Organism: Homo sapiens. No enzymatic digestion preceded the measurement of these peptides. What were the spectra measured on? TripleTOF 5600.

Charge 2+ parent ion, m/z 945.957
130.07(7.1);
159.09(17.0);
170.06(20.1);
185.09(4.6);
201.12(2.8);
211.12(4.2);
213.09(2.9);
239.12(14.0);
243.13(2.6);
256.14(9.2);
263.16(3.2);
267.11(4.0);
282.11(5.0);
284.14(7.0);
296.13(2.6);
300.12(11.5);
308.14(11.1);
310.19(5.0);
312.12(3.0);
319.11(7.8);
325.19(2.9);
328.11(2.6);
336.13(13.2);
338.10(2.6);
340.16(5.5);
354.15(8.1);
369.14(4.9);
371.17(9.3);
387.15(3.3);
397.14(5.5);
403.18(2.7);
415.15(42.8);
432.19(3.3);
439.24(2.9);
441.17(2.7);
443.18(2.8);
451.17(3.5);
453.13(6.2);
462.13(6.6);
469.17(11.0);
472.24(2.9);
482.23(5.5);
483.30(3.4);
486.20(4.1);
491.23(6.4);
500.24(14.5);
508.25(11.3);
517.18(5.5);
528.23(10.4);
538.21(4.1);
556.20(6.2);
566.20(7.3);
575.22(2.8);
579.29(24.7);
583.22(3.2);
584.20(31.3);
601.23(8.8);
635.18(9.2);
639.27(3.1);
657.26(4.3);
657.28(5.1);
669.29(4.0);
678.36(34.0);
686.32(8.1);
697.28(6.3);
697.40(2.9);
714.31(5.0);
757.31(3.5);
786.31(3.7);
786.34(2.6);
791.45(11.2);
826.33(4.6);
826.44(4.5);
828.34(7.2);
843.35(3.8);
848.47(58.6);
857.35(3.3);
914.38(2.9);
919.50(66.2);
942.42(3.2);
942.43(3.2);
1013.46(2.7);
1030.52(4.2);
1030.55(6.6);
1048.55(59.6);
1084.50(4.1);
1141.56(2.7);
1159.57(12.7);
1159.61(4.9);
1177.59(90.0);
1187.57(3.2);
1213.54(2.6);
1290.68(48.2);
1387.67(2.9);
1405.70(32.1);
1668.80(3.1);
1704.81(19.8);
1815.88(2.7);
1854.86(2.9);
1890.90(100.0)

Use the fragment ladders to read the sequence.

Precursor neutral mass is 1889.899 Da (m/z 945.957, charge state 2+).

y ions read from the C-terminal end; the starting point is water plus a proton (19.018):
y(n) 508.25: +489.23 = residues left unassigned
y(n) 579.29: +71.04 = A
y(n) 678.36: +99.07 = V
y(n) 791.45: +113.09 = L/I
y(n) 848.47: +57.02 = G
y(n) 919.50: +71.03 = A
y(n) 1048.55: +129.05 = E
y(n) 1177.59: +129.04 = E
y(n) 1290.68: +113.09 = L/I
y(n) 1405.70: +115.02 = D
y(n) 1704.81: +299.11 = residues left unassigned
MH+ exceeds the last y ion by 186.10, corresponding to W

The b series goes from the N-terminus, and its starting value is a proton (1.007):
b2 284.14: +283.13 = possibly P + W
b3 371.17: +87.03 = S
b4 486.20: +115.03 = D
b5 601.23: +115.03 = D
b6 714.31: +113.08 = L/I
b7 843.35: +129.04 = E
b(n) 1213.54: +370.19 = residues left unassigned
b(n) 1668.80: +455.26 = residues left unassigned
b(n) 1815.88: +147.08 = F
Beyond the last b ion, up to the whole peptide (MH+, less water): 57.02 = G

Between the cleavages of b 284.14 and y 1704.81, by the precursor mass: 97.04 = P
Between the cleavages of b 1668.80 and y 508.25, by the precursor mass: 285.14 = possibly E + R, or V + W

That gives WPSDDLEEAGLVA[gap 285.14]FG; these steps do not settle the rest. Leu and Ile weigh the same, so both are written L.

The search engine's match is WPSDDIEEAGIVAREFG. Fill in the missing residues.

The gap of 285.14 is RE, calculated 285.144.
Peptide mass: 1889.880 Da (calculated).

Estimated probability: 99%
Assigned peaks: [(508.25, "y(4)"), (579.29, "y(5)"), (678.36, "y(6)"), (791.45, "y(7)"), (848.47, "y(8)"), (919.50, "y(9)"), (1048.55, "y(10)"), (1177.59, "y(11)"), (1290.68, "y(12)"), (1405.70, "y(13)"), (1704.81, "y(16)"), (284.14, "b(2)"), (371.17, "b(3)"), (486.20, "b(4)"), (601.23, "b(5)"), (714.31, "b(6)"), (843.35, "b(7)"), (1213.54, "b(11)"), (1668.80, "b(15)"), (1815.88, "b(16)"), (491.23, "y(4)-NH3"), (1159.57, "y(11)-H2O"), (583.22, "b(5)-H2O"), (256.14, "a(2)"), (686.32, "a(6)"), (1890.90, "parent"), (185.09, "internal PS"), (243.13, "internal IE"), (282.11, "internal PSD-H2O"), (300.12, "internal PSD"), (387.15, "internal EEAG"), (415.15, "internal PSDD"), (528.23, "internal PSDDI"), (657.28, "internal PSDDIE"), (159.09, "imm(W)")]